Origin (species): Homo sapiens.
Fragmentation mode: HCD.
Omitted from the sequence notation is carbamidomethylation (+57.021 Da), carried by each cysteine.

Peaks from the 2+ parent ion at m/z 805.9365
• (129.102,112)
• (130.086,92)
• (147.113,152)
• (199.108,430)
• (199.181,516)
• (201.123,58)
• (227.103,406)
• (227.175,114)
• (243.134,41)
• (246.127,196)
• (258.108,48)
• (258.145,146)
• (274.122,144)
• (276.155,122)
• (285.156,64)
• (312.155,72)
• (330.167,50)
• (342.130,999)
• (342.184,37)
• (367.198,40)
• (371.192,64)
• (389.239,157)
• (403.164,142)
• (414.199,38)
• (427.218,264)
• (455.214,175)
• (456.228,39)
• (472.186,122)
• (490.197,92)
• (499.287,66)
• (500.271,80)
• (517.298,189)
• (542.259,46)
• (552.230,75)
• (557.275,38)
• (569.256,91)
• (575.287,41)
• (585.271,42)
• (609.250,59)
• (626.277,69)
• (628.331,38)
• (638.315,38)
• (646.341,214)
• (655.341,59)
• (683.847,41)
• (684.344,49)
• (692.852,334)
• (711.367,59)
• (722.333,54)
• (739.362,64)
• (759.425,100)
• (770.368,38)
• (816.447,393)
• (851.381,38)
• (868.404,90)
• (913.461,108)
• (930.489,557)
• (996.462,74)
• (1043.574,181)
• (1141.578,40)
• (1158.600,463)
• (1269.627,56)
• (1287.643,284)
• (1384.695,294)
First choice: LLPEDINGLEQLEK [99%]
Formula: C71H119N17O25; Theoretical neutral mass: 1609.8563 Da; Precursor error: +1.3 ppm; Matched intensity: 78%; Backbone bonds with an ion: 12 of 13; Protein: Serpin B10 (SERPINB10, P48595); Position in protein: 253-266; Taxon: Homo sapiens; Precursor neutral mass: 1609.858 Da; Order not fixed by the main ion series: none
Assignments: 129.102 [y1-H2O], 130.086 [y1-NH3], 147.113 [y1], 199.108 [PE-CO internal], 199.181 [a2], 227.103 [PE internal], 227.175 [b2], 243.134 [LE internal], 258.108 [EQ internal], 258.145 [y2-H2O], 276.155 [y2], 285.156 [ING internal], 342.130 [PED internal], 371.192 [LEQ internal], 389.239 [y3], 414.199 [NGLE internal], 455.214 [LPED internal], 499.287 [y4-H2O], 500.271 [y4-NH3], 517.298 [y4], 569.256 [PEDIN internal], 626.277 [PEDING internal], 628.331 [y5-H2O], 646.341 [y5], 683.847 [y12-H2O++], 684.344 [y12-NH3++], 692.852 [y12++], 759.425 [y6], 816.447 [y7], 913.461 [y8-NH3], 930.489 [y8], 1043.574 [y9], 1141.578 [y10-NH3], 1158.600 [y10], 1269.627 [y11-H2O], 1287.643 [y11], 1384.695 [y12]